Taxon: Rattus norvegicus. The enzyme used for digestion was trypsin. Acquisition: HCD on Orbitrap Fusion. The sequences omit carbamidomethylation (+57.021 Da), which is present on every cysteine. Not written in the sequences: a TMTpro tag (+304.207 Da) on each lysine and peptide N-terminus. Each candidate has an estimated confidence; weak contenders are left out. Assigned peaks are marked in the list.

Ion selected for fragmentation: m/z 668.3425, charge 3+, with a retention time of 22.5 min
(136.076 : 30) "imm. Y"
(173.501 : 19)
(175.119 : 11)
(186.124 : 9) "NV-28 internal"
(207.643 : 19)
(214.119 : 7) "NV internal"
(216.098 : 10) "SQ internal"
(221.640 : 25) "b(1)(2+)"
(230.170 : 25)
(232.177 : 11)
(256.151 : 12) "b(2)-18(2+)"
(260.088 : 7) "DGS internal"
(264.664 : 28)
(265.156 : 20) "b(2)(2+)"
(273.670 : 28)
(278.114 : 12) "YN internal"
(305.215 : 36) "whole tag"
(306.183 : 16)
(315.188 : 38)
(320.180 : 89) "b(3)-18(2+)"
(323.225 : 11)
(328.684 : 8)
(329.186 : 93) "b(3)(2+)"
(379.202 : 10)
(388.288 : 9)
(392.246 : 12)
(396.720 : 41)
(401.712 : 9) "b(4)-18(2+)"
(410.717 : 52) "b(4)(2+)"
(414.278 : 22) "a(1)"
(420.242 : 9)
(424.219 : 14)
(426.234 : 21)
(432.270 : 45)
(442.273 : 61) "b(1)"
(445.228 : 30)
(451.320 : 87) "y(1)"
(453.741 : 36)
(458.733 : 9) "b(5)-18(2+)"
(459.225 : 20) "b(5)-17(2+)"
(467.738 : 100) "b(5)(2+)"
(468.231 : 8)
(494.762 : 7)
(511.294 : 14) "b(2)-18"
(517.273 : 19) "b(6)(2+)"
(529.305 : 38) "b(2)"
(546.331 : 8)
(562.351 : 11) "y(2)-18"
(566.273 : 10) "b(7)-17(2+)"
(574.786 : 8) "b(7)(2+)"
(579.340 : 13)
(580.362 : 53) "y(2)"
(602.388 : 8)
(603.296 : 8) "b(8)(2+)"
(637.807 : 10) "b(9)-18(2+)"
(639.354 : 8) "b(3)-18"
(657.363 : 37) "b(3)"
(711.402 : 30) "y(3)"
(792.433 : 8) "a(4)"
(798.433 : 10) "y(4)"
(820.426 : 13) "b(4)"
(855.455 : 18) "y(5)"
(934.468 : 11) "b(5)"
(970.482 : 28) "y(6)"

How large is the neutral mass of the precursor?
The m/z less the proton mass (1.00728), all multiplied by 3, is 2002.006 Da.

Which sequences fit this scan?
{"HSQYNVDGSMEK": 0.99}